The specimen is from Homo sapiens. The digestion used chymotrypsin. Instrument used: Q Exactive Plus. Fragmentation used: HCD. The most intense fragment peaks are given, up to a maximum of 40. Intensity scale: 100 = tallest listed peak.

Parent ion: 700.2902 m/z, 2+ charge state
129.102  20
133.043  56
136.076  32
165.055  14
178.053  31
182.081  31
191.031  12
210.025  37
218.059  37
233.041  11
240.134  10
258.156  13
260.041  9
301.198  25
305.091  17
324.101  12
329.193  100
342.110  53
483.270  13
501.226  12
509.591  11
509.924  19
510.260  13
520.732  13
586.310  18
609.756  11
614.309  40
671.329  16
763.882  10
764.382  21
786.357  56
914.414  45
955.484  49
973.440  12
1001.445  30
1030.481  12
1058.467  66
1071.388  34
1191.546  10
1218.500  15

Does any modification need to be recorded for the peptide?
Yes, it carries carbamidomethylation on C12.

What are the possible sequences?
{"RTAPGMGDQSGC[Carbamidomethyl]Y": "99%"}

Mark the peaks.
133.043 → imm(C(cam))
136.076 → imm(Y)
182.081 → y(1)
218.059 → int GC[Carbamidomethyl]
258.156 → b(2)
301.198 → a(3)
305.091 → int SGC[Carbamidomethyl]
324.101 → y(2)-H2O
329.193 → b(3)
342.110 → y(2)
483.270 → b(5)
501.226 → b(10)^2
520.732 → b(11)-H2O^2
586.310 → a(6)
609.756 → b(12)^2
614.309 → b(6)
671.329 → b(7)
786.357 → b(8)
914.414 → b(9)
1001.445 → b(10)
1058.467 → b(11)
1071.388 → y(10)
1218.500 → b(12)

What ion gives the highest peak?
m/z 329.193, ion b(3), the first 3 residues (RTA), charge 1+.